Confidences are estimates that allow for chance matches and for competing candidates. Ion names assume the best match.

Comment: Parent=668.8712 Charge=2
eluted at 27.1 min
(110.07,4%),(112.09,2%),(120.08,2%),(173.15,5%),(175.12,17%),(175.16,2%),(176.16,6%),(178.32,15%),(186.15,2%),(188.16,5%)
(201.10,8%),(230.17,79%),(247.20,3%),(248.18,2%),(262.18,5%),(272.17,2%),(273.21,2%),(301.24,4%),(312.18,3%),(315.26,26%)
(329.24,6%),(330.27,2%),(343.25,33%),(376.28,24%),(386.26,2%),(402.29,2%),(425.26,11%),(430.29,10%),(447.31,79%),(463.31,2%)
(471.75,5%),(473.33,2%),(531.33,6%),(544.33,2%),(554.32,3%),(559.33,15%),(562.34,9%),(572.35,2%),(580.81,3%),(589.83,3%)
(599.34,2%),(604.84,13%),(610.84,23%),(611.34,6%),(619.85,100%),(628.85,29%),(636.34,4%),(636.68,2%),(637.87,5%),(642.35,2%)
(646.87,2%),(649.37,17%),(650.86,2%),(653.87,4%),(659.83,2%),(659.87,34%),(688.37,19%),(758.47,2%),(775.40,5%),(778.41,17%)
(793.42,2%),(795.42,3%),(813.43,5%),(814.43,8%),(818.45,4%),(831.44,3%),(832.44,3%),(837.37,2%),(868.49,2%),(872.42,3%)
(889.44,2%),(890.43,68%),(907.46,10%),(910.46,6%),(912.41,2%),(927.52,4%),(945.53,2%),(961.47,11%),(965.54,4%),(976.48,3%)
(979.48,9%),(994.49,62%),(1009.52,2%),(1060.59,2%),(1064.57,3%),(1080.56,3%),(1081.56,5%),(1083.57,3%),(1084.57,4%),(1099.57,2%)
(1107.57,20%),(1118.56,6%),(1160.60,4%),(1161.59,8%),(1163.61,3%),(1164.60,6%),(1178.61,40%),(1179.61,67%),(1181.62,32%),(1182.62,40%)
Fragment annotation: whole tag (230.17); a1 (315.26); b1 (343.25); y1 (376.28); a2 (402.29); b2 (430.29); y2 (447.31); a3 (531.33); y3-H2O (544.33); b3 (559.33); y3 (562.34); y4 (649.37); prec-H2O++ (659.87); b4 (688.37); b5 (775.40); y5 (778.41); b6-H2O (872.42); y6-H2O (889.44); b6 (890.43); y6 (907.46); b7 (961.47); y7-H2O (976.48); y7 (994.49)
Candidate: [TMT6plex]-ISEQ[Deamidated]SDAK[TMT6plex] (99%)
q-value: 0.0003
Species: Mus musculus
Neutral mass: 1335.728 Da
Stretches of unproven order: none

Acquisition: The sample was prepared from Mus musculus. Sample conditions: strain: C57BL/6J; material: quadriceps muscle; extract: TiO2 phosphopeptide enrichment (acetyl-lysine flow-through); sex: male; mixed groups: young, aged, aged + Corylin, pooled reference. The peptides result from digestion with trypsin. Instrument = Orbitrap Fusion Lumos.